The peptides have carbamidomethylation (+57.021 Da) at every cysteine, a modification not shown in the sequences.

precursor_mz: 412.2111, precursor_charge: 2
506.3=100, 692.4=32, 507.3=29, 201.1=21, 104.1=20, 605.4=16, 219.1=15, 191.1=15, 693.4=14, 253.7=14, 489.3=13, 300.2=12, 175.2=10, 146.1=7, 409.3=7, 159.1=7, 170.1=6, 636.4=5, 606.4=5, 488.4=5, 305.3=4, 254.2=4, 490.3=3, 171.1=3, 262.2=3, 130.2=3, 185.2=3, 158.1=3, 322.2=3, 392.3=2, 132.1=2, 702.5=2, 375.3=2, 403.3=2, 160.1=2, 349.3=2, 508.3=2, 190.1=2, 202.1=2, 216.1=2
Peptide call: MSVPSFR
ID confidence: 0.99
Modifications: none; Share of listed intensity explained: 80%; Cleavages seen: 6 of 6; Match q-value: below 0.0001
Peak assignments: [(506.3, "y4"), (692.4, "y6"), (507.3, "y4+i"), (201.1, "b2-H2O"), (605.4, "y5"), (219.1, "b2"), (191.1, "a2"), (693.4, "y6+i"), (253.7, "y4²⁺"), (489.3, "y4-NH3"), (300.2, "b3-H2O"), (175.2, "y1"), (409.3, "y3"), (606.4, "y5+i"), (488.4, "y4-H2O"), (305.3, "y2-NH3"), (490.3, "y4-NH3+i"), (158.1, "y1-NH3"), (322.2, "y2"), (392.3, "y3-NH3"), (403.3, "parent-H2O²⁺")]

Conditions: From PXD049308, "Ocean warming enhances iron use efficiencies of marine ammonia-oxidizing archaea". Source organism: Nitrosopumilus maritimus SCM1. Recorded for this sample: strain: SCM1; material: whole cells; medium: trace metal clean medium with 1 mM ammonia. Protease for the digest: trypsin. Spectrometer: Orbitrap Fusion. Fragment m/z values are accurate only to about 0.5.